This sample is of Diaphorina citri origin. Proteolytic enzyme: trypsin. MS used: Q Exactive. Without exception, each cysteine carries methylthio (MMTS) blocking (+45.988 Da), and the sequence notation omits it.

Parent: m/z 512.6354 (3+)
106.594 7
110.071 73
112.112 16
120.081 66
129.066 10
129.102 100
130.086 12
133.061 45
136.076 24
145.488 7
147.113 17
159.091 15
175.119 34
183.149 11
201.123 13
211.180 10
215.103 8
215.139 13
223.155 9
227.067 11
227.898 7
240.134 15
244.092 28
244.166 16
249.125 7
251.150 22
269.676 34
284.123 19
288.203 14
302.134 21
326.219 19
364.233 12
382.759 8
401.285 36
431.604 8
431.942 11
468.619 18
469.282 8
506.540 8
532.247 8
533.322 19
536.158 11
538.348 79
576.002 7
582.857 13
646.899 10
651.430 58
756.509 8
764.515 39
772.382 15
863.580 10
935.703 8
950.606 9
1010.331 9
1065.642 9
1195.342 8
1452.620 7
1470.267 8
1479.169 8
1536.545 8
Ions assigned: 175.119 -> y1+ +R, 288.203 -> y2+ +L, 401.285 -> y3+ +I, 538.348 -> y4+ +H, 269.676 -> y4++, 651.430 -> y5+ +L, 326.219 -> y5++, 764.515 -> y6+ +I, 382.759 -> y6++, 863.580 -> y7+ +V, 950.606 -> y8+ +S, 1065.642 -> y9+ +D, 533.322 -> y9++, 582.857 -> y10++ +V, 646.899 -> y11++ +K, 431.604 -> y11+++, 244.092 -> b2+ +DQ, 772.382 -> b7+, 227.067 -> b2-NH3+, 215.103 -> VD internal, 223.155 -> LH-CO internal, 251.150 -> LH internal, 284.123 -> VDS-H2O internal, 302.134 -> VDS internal, 364.233 -> ILH internal, 110.071 -> imm H, 431.942 -> y11+++ 13C
Sequence: DQKVDSVILHILR
Estimated probability: 0.99
Molecular formula: C68H118N20O20
Precursor error: +0.8 ppm
Explained intensity: 54%
Bonds covered: 11 of 12
Observed mass: 1534.884 Da
Residues whose order the peaks leave open: D1-Q2